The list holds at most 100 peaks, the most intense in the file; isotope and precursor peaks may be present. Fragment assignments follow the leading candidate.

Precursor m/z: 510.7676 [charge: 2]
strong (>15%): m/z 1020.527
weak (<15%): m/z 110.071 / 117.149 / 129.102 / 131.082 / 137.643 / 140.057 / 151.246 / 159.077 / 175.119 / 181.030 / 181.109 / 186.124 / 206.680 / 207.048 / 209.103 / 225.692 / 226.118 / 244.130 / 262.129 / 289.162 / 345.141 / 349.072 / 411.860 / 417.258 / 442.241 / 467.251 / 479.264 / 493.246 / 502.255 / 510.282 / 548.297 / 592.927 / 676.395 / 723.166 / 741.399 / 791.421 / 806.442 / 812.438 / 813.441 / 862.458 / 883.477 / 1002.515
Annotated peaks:
y1 175.119
y2 289.162
y3 417.258
y4 548.297
y5 676.395
y6 791.421
y7 862.458
y8++ 467.251
b2 159.077
b4 345.141
a2 131.082
prec-NH3++ 502.255
prec 1020.527
Match: SAADKMKNR (0.99)
Elemental formula: C40H73N15O14S; Theoretical neutral mass: 1019.5182 Da; Explained intensity: 81%; Bond coverage: 8 of 8; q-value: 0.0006; Protein match: RNA-binding protein 47 (RBM47, A0AV96); Taxon: Homo sapiens; Precursor neutral mass: 1019.521 Da; Order not fixed by the main ion series: none

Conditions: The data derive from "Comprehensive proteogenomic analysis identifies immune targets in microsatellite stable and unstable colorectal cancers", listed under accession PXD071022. The sample was taken from Homo sapiens. Recorded for this sample: material: primary tumor tissue (colon); clinical group: colorectal adenocarcinoma; extract: HLA class I peptides (W6/32 immunoprecipitation). Sample preparation did not include digestion with a protease. The instrument was Orbitrap Ascend.